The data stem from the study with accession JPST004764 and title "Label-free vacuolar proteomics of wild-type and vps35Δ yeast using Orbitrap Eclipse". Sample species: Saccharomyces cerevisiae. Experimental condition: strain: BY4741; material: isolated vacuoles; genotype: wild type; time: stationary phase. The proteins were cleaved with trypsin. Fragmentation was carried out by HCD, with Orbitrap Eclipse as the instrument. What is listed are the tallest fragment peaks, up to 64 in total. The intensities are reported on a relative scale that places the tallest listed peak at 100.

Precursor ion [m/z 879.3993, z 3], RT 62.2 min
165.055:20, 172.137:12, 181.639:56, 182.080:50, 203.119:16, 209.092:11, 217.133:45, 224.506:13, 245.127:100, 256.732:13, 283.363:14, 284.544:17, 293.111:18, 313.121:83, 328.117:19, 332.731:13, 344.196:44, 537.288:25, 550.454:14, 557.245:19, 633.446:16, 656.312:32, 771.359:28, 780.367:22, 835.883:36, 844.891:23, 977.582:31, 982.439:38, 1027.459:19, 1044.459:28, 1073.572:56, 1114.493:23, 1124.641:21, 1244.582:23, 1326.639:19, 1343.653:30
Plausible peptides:
1. QDTSLHQYASLVDTEYEPFVMY | 90%
Modifications: none; Elemental formula: C119H170N26O40S; Explained intensity: 65%; Backbone bonds with an ion: 8 of 21; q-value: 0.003; Source protein: V-type proton ATPase subunit C (VMA5, P31412); Measured neutral mass: 2635.176 Da; Termini: one end was not made by the enzyme
Matched peaks:
165.055:20 unknown, 172.137:12 unknown, 181.639:56 unknown, 182.080:50 y1, 203.119:16 unknown, 209.092:11 unknown, 217.133:45 int(PF-CO), 224.506:13 unknown, 245.127:100 int(PF), 256.732:13 unknown, 283.363:14 unknown, 284.544:17 unknown, 293.111:18 int(EY), 313.121:83 y2, 328.117:19 b3-NH3, 332.731:13 unknown, 344.196:44 int(PFV), 537.288:25 unknown, 550.454:14 unknown, 557.245:19 b10-H2O^2+, 633.446:16 unknown, 656.312:32 y5, 771.359:28 b14-H2O^2+, 780.367:22 b14^2+, 835.883:36 b15-H2O^2+, 844.891:23 b15^2+, 977.582:31 unknown, 982.439:38 b17-NH3^2+, 1027.459:19 b9-NH3, 1044.459:28 b9, 1073.572:56 unknown, 1114.493:23 unknown, 1124.641:21 unknown, 1244.582:23 b11, 1326.639:19 b12-NH3, 1343.653:30 b12